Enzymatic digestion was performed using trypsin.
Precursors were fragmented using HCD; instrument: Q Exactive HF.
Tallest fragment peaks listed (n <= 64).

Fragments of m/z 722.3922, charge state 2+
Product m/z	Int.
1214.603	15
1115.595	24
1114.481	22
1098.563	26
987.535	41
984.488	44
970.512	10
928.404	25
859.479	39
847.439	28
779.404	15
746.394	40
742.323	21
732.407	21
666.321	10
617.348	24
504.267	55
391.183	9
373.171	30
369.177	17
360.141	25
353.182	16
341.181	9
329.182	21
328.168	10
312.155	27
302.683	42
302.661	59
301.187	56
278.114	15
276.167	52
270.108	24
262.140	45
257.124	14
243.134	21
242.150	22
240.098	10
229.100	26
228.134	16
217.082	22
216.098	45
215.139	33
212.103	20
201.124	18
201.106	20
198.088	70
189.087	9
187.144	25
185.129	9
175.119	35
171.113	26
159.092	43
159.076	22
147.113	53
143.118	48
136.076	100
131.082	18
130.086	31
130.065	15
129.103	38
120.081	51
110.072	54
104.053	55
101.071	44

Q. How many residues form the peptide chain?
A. The peptide is 13 residues long.

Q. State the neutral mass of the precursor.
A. A neutral mass of 1442.770 Da follows from (m/z − 1.00728) × 2.

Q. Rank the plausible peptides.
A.
  ASGLQQLEILEDK - 99%

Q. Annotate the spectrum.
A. {"101.071": "immonium Q", "129.103": "y1-H2O", "130.086": "y1-NH3", "131.082": "a2", "147.113": "y1", "159.076": "b2", "198.088": "b3-H2O", "216.098": "b3", "262.140": "y2", "301.187": "a4", "329.182": "b4", "373.171": "y3-H2O", "391.183": "y3", "504.267": "y4", "617.348": "y5", "746.394": "y6", "859.479": "y7", "970.512": "y8-NH3", "987.535": "y8", "1098.563": "y9-NH3", "1115.595": "y9"}

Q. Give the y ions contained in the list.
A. y1, y2, y3, y4, y5, y6, y7, y8 and y9.